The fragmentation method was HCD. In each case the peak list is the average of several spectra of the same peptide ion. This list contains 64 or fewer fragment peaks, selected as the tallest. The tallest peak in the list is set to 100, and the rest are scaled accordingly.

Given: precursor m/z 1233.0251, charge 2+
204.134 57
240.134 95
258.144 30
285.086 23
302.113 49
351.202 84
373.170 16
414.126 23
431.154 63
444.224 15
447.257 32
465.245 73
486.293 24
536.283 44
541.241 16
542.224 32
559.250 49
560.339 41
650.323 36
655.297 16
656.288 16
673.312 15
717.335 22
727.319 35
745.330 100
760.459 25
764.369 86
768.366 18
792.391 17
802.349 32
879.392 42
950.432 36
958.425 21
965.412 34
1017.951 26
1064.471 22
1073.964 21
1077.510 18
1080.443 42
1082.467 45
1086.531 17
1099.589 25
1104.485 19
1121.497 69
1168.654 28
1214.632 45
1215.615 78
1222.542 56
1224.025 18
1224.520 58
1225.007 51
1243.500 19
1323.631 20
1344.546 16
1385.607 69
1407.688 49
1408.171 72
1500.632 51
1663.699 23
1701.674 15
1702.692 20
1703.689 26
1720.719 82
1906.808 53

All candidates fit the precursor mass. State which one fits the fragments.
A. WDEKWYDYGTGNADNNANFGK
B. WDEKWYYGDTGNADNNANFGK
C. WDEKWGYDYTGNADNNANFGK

C (WDEKWGYDYTGNADNNANFGK).

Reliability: very strong
Annotation: y2 at 204.134, y3 at 351.202, y4 at 465.245, y5 at 536.283, y6 at 650.323, y7 at 764.369, y8 at 879.392, y9 at 950.432, y10 at 1064.471, y11 at 1121.497, y12 at 1222.542, y13 at 1385.607, y14 at 1500.632, y15 at 1663.699, y16 at 1720.719, y17 at 1906.808, y18 2+ at 1017.951, y19 2+ at 1082.467, b2 at 302.113, b3 at 431.154, b4 at 559.250, b5 at 745.330, b6 at 802.349, b7 at 965.412, b8 at 1080.443, b9 at 1243.500, b10 at 1344.546, b14 at 1701.674, y16-H2O at 1702.692, y16-NH3 at 1703.689, y19-NH3 2+ at 1073.964, b4-H2O at 541.241, b4-NH3 at 542.224, b5-H2O at 727.319, a5 at 717.335, precursor-H2O 2+ at 1224.025, precursor-NH3 2+ at 1224.520, EK-H2O internal at 240.134, EK internal at 258.144, DEK internal at 373.170, EKW internal at 444.224, precursor-NH3 2+ isotope at 1225.007